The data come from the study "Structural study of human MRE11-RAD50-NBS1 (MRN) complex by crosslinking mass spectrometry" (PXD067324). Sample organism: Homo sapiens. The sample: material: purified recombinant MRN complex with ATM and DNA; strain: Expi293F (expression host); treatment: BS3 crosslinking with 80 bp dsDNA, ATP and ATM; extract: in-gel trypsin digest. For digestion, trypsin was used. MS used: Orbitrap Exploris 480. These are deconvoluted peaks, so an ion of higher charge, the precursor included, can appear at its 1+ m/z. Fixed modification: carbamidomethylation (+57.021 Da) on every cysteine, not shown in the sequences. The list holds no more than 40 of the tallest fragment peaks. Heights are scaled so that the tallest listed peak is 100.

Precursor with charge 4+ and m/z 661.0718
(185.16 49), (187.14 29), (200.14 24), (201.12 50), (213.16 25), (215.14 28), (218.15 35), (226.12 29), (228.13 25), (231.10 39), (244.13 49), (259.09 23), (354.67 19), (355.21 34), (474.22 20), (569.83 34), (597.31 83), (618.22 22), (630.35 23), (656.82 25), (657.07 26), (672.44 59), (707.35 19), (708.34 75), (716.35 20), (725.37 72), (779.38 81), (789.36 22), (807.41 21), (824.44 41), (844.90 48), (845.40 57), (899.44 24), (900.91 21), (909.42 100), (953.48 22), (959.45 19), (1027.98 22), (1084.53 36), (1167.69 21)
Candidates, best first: {"KN[Deamidated]TELEEWLRQEMEVQNQHAK": "very likely, 95%"}
Mods: deamidation on N2; Chemical formula: C112H177N33O39S; Theoretical neutral mass: 2640.2602 Da; Cleavages seen: 12 of 20; Protein: Nibrin (NBN, O60934); Position in protein: 715-735; Species: Homo sapiens
Matched peaks: 200.14 y2-H2O; 201.12 y2-NH3; 218.15 y2; 226.12 b2-H2O; 228.13 internal-VQ; 231.10 internal-TE; 244.13 b2; 259.09 internal-EE; 354.67 y6-NH3++; 355.21 y3; 474.22 b4; 597.31 y5; 656.82 prec-NH3++++; 657.07 prec-NH3++++ iso1; 708.34 y6-NH3; 716.35 b6; 725.37 y6; 779.38 b12++; 807.41 y7-NH3; 824.44 y7; 844.90 b13++; 845.40 b7; 900.91 b14-NH3++; 909.42 b14++; 953.48 y8; 1027.98 y16++; 1084.53 y9